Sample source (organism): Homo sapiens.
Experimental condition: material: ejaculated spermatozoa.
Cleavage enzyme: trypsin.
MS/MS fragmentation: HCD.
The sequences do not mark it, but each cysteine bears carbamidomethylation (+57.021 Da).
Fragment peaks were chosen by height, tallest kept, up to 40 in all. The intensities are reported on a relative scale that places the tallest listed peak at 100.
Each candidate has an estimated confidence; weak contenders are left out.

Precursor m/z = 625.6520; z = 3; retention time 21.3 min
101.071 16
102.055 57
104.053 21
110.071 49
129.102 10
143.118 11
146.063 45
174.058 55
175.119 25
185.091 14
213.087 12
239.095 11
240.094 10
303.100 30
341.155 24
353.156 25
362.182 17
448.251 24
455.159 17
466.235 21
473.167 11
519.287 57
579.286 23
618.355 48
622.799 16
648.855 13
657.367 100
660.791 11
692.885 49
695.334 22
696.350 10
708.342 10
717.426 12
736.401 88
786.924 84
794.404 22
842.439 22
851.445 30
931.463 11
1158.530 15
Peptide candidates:
1. [Acetyl]-METSAPRAGSQVVATTAR (99%)
Theoretical neutral mass: 1873.9316 Da | Mass error: +1.4 ppm | Bond coverage: 10 of 17
Peak identities: 175.12 = y1 +R, 448.25 = y4 +TTA, 519.29 = y5 +A, 618.36 = y6 +V, 717.43 = y7 +V, 657.37 = y13^2, 692.89 = y14^2 +A, 736.40 = y15^2 +S, 786.92 = y16^2 +T, 851.45 = y17^2 +E, 174.06 = b1 +[Acetyl]-M, 303.10 = b2 +E, 648.86 = y13-NH3^2, 842.44 = y17-H2O^2, 473.17 = b4-H2O, 146.06 = a1, 101.07 = imm(Q), 102.06 = imm(E), 104.05 = imm(M)